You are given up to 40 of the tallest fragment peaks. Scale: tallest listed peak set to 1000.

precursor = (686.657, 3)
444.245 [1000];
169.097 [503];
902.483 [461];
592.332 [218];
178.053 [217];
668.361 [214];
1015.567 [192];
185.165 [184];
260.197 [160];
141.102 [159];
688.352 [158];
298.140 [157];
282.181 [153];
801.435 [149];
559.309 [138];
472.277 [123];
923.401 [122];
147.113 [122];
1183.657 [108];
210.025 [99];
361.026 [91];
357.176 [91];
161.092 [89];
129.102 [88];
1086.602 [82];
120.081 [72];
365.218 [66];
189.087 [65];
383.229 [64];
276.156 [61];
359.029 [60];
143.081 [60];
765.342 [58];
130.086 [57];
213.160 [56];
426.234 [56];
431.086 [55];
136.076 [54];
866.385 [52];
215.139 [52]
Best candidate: VLDGTIEYMRDPDDQYK, 0.60
Measured neutral mass: 2056.949 Da
Fragment annotation: 185.165 a_2 | 923.401 y_15^2+ | 147.113 y_1 | 129.102 y_1-18 | 765.342 y_6 | 130.086 y_1-17 | 213.160 b_2 | 136.076 imm(Y) | 866.385 b_15-17^2+

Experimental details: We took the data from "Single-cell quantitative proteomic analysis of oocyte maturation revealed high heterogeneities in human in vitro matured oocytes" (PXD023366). The sample was taken from Homo sapiens. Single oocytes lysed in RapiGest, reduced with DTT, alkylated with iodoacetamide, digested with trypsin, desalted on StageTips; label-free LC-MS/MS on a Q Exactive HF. Sample details: material: oocyte (single cell); time: metaphase II; treatment: in vitro maturation. Protein digestion was performed with trypsin. Acquisition: HCD on Q Exactive HF.